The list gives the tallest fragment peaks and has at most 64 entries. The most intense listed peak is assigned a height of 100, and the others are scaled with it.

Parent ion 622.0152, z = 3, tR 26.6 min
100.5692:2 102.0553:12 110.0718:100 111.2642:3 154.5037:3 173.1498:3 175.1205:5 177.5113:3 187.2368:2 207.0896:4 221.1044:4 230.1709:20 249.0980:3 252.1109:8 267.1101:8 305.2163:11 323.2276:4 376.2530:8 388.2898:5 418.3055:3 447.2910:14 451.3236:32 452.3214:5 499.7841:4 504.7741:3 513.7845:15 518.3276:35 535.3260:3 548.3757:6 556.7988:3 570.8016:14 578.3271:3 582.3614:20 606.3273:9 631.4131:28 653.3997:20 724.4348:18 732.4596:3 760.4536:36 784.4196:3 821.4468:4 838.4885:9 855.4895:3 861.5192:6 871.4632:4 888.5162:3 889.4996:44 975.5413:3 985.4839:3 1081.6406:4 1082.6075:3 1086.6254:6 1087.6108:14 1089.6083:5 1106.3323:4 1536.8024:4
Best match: (tmtpro)-AAALEEHNAAMK(tmtpro)
Certainty: 99%
Modifications: a TMTpro tag on the N-terminus and a TMTpro tag on K12
Mass error: +3.6 ppm
Explained intensity: 76%
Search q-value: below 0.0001
Protein match: Hamartin (Tsc1, Q9EP53)
Protein positions: 723-734
Protein's organism: Mus musculus
Precursor neutral mass: 1863.024 Da
Peak annotations:
m/z 110.07: imm. H
m/z 889.50: b6+
m/z 760.45: b5+
m/z 518.33: b3+
m/z 451.32: y1+
m/z 631.41: b4+
m/z 653.40: y3+
m/z 582.36: y2+
m/z 724.43: y4+
m/z 513.78: b7++
m/z 570.80: b8++
m/z 447.29: b2+
m/z 102.06: imm. E
m/z 305.22: cleaved tag
m/z 838.49: y5+
m/z 606.33: b9++
m/z 376.25: b1+
m/z 267.11: int EH
m/z 252.11: int HN
m/z 821.45: y5-NH3+
m/z 249.10: int EH-H2O
m/z 504.77: b7-H2O++
m/z 732.46: a5+
m/z 975.54: y6+

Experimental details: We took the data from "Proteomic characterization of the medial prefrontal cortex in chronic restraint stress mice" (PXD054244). Sample organism: Mus musculus. Sample conditions: material: medial prefrontal cortex. Cleaved with trypsin. MS instrument: Orbitrap Fusion Lumos.